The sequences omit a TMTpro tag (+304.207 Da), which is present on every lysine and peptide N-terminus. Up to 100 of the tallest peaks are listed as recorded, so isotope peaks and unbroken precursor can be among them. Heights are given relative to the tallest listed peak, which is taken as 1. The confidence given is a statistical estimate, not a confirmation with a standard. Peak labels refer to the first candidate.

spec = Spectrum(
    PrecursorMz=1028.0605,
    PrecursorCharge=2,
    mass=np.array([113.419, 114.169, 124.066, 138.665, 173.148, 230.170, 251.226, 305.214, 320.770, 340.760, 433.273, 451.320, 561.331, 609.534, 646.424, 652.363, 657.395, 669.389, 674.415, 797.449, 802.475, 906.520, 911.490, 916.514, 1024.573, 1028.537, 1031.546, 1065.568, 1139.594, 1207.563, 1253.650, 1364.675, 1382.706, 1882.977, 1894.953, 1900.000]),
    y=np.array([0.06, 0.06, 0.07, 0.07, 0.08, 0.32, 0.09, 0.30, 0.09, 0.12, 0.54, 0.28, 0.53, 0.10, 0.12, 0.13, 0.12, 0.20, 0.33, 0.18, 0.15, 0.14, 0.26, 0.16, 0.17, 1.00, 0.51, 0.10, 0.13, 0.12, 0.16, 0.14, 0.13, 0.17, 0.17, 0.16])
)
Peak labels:
451.320	y1 +K
669.389	y2 +W[Dioxidation]
797.449	y3 +Q
911.490	y4 +N
1024.573	y5 +L
1139.594	y6 +D
1253.650	y7 +N
433.273	b1 +Q
561.331	b2 +Q
674.415	b3 +I
802.475	b4 +Q
916.514	b5 +N
1031.546	b6 +D
652.363	y2-NH3
1364.675	y8-NH3
657.395	b3-NH3
646.424	a3
305.214	tag ion
Best hit: QQIQNDLNQW[Dioxidation]K
How sure: very likely
Formula: C77[13C]14H145N21[15N]4O28; Calculated mass: 2054.1042 Da; Precursor mass error: +1.1 ppm; Matched intensity: 59%; Backbone bonds with an ion: 10 of 10; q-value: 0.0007; Protein match: Desmoplakin (Dsp, E9Q557); Position in protein: 1870-1880

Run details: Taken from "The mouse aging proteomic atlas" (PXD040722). Species sampled: Mus musculus. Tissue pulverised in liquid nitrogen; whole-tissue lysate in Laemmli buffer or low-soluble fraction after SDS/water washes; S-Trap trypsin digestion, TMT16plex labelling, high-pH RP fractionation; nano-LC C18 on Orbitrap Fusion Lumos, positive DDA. Sample details: strain: C57BL/6J; genotype: wild type; mixed in run: ages 6, 15, 24 and 30 months. The protease here was trypsin. The measurements were made on Orbitrap Fusion Lumos.